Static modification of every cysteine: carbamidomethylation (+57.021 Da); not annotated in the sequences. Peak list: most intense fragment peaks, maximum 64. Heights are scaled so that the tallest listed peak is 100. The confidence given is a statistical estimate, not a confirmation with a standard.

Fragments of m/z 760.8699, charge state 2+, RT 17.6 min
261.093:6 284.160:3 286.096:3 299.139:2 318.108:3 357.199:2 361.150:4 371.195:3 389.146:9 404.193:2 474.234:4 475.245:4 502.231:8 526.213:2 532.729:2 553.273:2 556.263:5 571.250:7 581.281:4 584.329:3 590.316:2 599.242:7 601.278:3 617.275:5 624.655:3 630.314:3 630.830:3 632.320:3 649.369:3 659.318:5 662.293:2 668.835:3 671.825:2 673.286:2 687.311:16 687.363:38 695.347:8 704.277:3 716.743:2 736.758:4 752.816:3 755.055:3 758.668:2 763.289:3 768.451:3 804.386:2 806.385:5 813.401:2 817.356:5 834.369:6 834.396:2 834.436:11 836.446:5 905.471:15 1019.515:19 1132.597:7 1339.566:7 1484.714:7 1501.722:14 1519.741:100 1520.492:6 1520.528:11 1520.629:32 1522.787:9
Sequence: MEGALNAFPVSAEGK (firm)
Modifications: none | Molecular formula: C66H105N17O22S | Precursor error: -5.8 ppm | Taxon: Akkermansia muciniphila | Precursor neutral mass: 1519.725 Da | Order not shown by the fragments: V10-K15
Peaks accounted for: 687.363 is y7, 1019.515 is y10, 687.311 is b7, 905.471 is y9, 834.436 is y8, 389.146 is b4, 502.231 is b5, 695.347 is y14(2+), 599.242 is b6-NH3, 1132.597 is y11, 834.369 is b8, 261.093 is b2, 806.385 is a8, 659.318 is a7, 817.356 is b8-NH3, 361.150 is a4, 474.234 is a5, 630.830 is y13(2+), 318.108 is b3, 284.160 is int(PVS), 590.316 is y6

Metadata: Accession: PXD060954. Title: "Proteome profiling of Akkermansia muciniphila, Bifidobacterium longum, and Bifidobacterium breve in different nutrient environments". Species of origin: Akkermansia muciniphila ATCC BAA-835. Sample conditions: strain: ATCC BAA-835; treatment: monoculture; medium: BHI base medium; material: cell pellet; time: 24 h. The protease used was trypsin. MS instrument: timsTOF Pro.